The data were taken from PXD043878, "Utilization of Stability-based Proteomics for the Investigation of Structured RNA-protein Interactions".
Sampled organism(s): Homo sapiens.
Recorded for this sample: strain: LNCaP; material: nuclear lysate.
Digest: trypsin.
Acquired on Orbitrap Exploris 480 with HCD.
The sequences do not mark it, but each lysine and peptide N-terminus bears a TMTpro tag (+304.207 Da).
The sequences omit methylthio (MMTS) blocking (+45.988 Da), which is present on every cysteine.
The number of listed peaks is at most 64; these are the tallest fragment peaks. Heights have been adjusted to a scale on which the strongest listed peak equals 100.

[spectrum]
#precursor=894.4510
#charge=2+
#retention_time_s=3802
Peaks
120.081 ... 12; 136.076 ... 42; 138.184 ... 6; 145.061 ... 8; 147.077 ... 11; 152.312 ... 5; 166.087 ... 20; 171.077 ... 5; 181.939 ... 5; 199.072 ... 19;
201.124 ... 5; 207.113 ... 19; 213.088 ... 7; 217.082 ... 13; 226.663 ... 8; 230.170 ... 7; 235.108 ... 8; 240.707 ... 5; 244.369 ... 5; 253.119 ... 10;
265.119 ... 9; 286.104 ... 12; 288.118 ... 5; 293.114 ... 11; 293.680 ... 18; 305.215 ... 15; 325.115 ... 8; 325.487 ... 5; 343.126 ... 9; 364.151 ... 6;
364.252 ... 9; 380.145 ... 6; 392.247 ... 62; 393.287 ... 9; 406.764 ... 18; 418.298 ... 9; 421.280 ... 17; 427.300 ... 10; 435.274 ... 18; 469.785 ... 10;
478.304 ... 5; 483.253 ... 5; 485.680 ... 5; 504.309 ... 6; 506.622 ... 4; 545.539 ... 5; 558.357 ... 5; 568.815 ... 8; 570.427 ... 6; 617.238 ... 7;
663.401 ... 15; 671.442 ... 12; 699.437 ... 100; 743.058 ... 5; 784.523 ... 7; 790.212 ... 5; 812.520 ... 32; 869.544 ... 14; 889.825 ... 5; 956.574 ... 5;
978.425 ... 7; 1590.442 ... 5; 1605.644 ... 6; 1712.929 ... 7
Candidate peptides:
#1 SPPLIGSESAYESF [confident]
Modified residues: only the fixed ones | Formula: C75[13C]7H123N15[15N]2O27 | Theoretical neutral mass: 1786.8950 Da | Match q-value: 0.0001 | Protein match: Microtubule-associated protein 1B (MAP1B, P46821) | Taxon: Homo sapiens | Precursor neutral mass: 1786.887 Da
Explained peaks: 166.087 y1, 253.119 y2, 392.247 b1, 699.437 b4, 812.520 b5, 869.544 b6, 956.574 b7, 235.108 y2-H2O, 364.151 y3-H2O, 364.252 a1, 558.357 a3, 671.442 a4, 784.523 a5, 145.061 int GS, 199.072 int SE-H2O, 217.082 int SE, 265.119 int YE-CO, 288.118 int ESA, 293.114 int YE, 380.145 int YES, 421.280 int PPLI, 478.304 int PPLIG, 120.081 immonium F, 136.076 immonium Y, 305.215 intact tag